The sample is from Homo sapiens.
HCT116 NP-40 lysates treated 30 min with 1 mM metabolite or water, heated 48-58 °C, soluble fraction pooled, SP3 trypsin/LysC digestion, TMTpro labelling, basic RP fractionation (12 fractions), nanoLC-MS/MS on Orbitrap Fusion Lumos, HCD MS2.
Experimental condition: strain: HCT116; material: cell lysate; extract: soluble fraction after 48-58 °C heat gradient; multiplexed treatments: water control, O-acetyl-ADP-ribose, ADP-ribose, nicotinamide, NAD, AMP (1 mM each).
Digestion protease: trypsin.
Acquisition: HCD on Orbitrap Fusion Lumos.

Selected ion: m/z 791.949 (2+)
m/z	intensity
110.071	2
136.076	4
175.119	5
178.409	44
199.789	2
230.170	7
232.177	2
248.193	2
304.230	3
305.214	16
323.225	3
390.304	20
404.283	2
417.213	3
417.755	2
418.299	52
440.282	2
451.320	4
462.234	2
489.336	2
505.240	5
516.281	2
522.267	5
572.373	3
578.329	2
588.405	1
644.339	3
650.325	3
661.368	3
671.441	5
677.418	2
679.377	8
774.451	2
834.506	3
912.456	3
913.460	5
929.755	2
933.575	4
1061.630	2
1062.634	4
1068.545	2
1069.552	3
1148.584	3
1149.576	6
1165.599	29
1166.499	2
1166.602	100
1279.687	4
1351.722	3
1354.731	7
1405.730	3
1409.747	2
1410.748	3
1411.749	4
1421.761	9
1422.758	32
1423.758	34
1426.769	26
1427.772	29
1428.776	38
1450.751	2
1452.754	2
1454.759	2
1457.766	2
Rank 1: (+304.21)-LPGVYVQPSYR (firm)
PTMs: a TMTpro tag on the N-terminus | Calculated monoisotopic mass: 1581.8840 Da | Explained intensity: 28% | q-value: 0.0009 | Taxon: Homo sapiens | Measured neutral mass: 1581.883 Da | Order not shown by the fragments: P8-Y10
Fragment assignments:
175.119: y1
522.267: y4
650.325: y5
912.456: y7
1068.545: y9
1165.599: y10
418.299: b1
572.373: b3
671.441: b4
834.506: b5
933.575: b6
1061.630: b7
505.240: y4-17
390.304: a1
417.213: internal PGVY
516.281: internal PGVYV
644.339: internal PGVYVQ
136.076: imm(Y)
305.214: cleaved tag